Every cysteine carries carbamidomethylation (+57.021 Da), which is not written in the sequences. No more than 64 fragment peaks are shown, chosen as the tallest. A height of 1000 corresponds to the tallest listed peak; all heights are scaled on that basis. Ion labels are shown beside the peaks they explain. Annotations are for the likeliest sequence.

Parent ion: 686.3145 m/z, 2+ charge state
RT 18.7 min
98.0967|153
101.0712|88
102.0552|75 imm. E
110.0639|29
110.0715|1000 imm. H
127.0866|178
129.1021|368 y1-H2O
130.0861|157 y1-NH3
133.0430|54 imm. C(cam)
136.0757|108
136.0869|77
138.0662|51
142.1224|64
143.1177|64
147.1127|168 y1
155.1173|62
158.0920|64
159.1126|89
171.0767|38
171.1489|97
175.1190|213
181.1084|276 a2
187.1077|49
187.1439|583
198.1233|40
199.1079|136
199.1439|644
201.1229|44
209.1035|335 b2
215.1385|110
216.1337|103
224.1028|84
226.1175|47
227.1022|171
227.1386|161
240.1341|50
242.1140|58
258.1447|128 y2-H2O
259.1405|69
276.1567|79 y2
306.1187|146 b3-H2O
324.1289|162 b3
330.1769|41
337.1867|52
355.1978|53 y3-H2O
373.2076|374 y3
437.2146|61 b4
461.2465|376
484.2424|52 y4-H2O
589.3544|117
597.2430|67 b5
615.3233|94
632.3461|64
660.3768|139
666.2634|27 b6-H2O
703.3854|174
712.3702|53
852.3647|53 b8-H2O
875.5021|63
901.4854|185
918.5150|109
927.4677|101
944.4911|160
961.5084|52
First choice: HADLCSVSEPEK
Conf.: 99%
Chemical formula: C56H90N16O22S
Calculated monoisotopic mass: 1370.6136 Da
Precursor mass error: +0.6 ppm
Explained intensity: 40%
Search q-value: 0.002
From protein: Albumin (ALB, A0A6I9IHM8)
Location: 533-544
Taxon: Vicugna pacos
Neutral mass: 1370.614 Da
Specificity: one end was not made by the enzyme
Residues whose order the peaks leave open: H1-A2, S6-E9

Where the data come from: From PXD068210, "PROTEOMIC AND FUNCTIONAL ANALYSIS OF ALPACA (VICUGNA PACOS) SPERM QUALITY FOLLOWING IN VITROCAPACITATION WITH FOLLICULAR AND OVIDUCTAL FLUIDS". This one is from Vicugna pacos. Recorded for this sample: material: follicular fluid; time: preovulatory (7-9 mm follicles). Protease used: trypsin. The measurements used Q Exactive as the mass spectrometer and HCD for fragmentation.